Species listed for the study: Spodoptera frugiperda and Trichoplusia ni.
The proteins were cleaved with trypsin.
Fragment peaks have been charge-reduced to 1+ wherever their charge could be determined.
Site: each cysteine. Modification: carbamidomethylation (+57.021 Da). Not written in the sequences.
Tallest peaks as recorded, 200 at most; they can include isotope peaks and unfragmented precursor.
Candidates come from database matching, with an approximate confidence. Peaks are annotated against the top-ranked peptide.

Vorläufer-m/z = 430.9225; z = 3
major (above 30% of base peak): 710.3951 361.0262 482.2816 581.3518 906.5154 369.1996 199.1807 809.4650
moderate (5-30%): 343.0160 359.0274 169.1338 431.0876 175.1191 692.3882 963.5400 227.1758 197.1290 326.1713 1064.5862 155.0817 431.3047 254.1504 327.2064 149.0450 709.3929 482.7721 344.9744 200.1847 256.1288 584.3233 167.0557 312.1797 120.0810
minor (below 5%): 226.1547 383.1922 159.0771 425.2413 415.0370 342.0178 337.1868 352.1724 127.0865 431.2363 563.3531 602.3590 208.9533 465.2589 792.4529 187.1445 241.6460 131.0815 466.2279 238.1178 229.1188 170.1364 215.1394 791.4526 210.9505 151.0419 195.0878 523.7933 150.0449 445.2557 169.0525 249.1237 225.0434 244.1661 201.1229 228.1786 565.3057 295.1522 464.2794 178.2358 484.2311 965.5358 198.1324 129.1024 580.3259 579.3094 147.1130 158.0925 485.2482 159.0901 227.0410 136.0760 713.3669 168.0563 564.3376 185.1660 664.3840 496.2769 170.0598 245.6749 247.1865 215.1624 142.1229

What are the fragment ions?
175.12: y1 +R, 312.18: y2 +H, 369.20: y3 +G, 482.28: y4 +L, 241.65: y4++, 581.35: y5 +V, 906.52: y8 +PVE, 963.54: y9 +G, 1064.59: y10 +T, 227.18: b2 +LL, 158.09: y1-NH3, 295.15: y2-NH3, 352.17: y3-NH3, 465.26: y4-NH3, 523.79: y10-H2O++, 580.33: y11-H2O++, 563.35: b6-H2O, 199.18: a2, 127.09: internal GP-CO, 131.08: internal TG-CO, 155.08: internal GP, 159.08: internal TG, 169.13: internal PV-CO, 187.14: internal LT-CO, 195.09: internal GH, 197.13: internal PV, 201.12: internal VE-CO, 215.14: internal LT, 229.12: internal VE, 238.12: internal TGP-H2O, 254.15: internal GPV, 256.13: internal TGP, 326.17: internal PVE, 383.19: internal GPVE, 425.24: internal PVEV, 170.14: internal PV-CO M+1, 198.13: internal PV M+1, 200.18: a2 M+1, 228.18: b2 M+1

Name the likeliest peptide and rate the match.
LLTGPVEVLGHR
Confidence in the match: secure

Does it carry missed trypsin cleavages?
Zero missed sites.

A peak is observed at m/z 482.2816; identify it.
For m/z 482.2816, the assignment is y4: the last 4 residues (LGHR), charge 1+.

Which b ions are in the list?
b2.